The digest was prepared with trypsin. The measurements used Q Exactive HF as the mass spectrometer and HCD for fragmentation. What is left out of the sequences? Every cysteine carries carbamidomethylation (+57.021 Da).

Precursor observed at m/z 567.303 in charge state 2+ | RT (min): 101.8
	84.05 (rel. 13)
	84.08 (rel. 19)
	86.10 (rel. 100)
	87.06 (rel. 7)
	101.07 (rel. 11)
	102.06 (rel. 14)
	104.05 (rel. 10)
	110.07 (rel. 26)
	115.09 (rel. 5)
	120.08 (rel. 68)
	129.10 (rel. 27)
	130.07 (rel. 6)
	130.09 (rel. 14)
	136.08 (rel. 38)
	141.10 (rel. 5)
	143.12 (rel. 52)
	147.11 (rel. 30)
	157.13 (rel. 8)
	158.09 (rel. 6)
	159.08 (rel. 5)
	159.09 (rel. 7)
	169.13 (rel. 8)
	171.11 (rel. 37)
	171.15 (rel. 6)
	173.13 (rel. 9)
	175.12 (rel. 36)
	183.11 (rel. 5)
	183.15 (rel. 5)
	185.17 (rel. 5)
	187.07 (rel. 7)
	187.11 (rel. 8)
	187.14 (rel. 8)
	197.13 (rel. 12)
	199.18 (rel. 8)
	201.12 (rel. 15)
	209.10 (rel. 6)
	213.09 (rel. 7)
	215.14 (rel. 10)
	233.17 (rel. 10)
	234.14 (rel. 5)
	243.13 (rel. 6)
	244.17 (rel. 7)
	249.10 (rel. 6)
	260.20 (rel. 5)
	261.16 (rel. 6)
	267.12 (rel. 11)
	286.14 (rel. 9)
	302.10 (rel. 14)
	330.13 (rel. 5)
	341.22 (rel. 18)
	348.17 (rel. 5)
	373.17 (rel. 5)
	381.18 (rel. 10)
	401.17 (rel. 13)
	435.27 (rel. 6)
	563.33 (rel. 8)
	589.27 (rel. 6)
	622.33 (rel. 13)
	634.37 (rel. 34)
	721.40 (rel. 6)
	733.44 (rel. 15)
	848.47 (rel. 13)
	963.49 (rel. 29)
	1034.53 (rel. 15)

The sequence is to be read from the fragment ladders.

The precursor ion (m/z 567.303, charge 2+) has a neutral mass of 1132.591 Da.

With water plus a proton (19.018) as the starting point, the y ladder from the C-terminus reads:
y1 175.12: +156.10 = R
y3 435.27: +260.15 = a gap (could be F + L/I, in either order)
y4 563.33: +128.06 = Q
y5 634.37: +71.04 = A
y6 733.44: +99.07 = V
y7 848.47: +115.03 = D
y8 963.49: +115.02 = D
y9 1034.53: +71.04 = A
What remains between the final y ion and the whole peptide (MH+)? 99.07 = V

Stepping through the b ions from the N-terminus, beginning from a proton (1.007):
b2 171.11: +170.10 = a gap (could be A + V, or G + L/I, in either order)
b3 286.14: +115.03 = D
b4 401.17: +115.03 = D

The steps fix VADDVAQ<260.15>R, where a mass stands for residues that they leave open.

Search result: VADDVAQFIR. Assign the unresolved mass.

260.15 Da is FI, whose residues add up to 260.152.
Peptide mass: 1132.588 Da (calculated).

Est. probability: 99%
Assigned peaks: 175.12 y1, 435.27 y3, 563.33 y4, 634.37 y5, 733.44 y6, 848.47 y7, 963.49 y8, 1034.53 y9, 171.11 b2, 286.14 b3, 401.17 b4, 158.09 y1-NH3, 143.12 a2, 373.17 a4, 159.08 int. AD-CO, 187.07 int. AD, 233.17 int. FI-CO, 261.16 int. FI, 302.10 int. ADD, 330.13 int. DDV, 84.05 Q-NH3 immonium, 86.10 L/I immonium, 101.07 Q immonium, 120.08 F immonium